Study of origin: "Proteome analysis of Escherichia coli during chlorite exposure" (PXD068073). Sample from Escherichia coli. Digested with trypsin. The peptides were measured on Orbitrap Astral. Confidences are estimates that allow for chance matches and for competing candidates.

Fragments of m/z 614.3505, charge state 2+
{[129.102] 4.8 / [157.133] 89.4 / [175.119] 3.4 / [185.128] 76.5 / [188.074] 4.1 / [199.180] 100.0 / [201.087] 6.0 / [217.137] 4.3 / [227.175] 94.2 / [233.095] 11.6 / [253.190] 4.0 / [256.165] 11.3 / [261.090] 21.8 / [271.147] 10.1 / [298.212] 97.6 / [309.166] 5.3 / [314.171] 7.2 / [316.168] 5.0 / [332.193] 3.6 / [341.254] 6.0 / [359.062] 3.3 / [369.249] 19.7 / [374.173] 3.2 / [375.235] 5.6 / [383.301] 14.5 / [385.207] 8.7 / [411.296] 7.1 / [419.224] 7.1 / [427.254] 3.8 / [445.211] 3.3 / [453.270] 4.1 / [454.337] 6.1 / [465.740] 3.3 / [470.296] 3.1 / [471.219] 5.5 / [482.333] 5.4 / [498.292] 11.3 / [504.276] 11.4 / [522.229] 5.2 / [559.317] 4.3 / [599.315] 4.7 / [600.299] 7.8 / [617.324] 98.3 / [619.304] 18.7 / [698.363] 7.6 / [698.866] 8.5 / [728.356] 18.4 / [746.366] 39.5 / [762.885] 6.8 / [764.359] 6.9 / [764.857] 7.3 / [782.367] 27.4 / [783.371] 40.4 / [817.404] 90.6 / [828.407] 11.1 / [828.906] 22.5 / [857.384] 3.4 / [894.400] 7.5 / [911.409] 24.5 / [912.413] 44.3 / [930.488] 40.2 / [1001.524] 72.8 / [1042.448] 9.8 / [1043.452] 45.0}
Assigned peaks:
- 332.193: y3
- 419.224: y4
- 617.324: y6
- 309.166: y6^2
- 746.366: y7
- 817.404: y8
- 930.488: y9
- 1001.524: y10
- 227.175: b2
- 298.212: b3
- 411.296: b4
- 482.333: b5
- 129.102: y1-H2O
- 599.315: y6-H2O
- 600.299: y6-NH3
- 728.356: y7-H2O
- 199.180: a2
- 383.301: a4
- 454.337: a5
- 201.087: internal-AE
- 256.165: internal-ALA
- 314.171: internal-LAE
- 369.249: internal-LALA
- 385.207: internal-ALAE
- 471.219: internal-PTSNA
Call: LLALAEPTSNAK
Match confidence: 99%
Modified residues: none
Error: -0.5 ppm
Explained intensity: 57%
Protein: Protein-methionine-sulfoxide reductase catalytic subunit MsrP (msrP, Q8XB74)
Protein positions: 164-175
Taxon: Escherichia coli
Order not fixed by the main ion series: P7-T8, N10-K12
Probable co-eluting peptide: ALMEYDESLR (2+, m/z 613.79): y1 175.119, b2 185.128, b3 316.168, y3 375.235, b4 445.211, y4 504.276, y5 619.304, y6 782.367, y7 911.409, y8 1042.448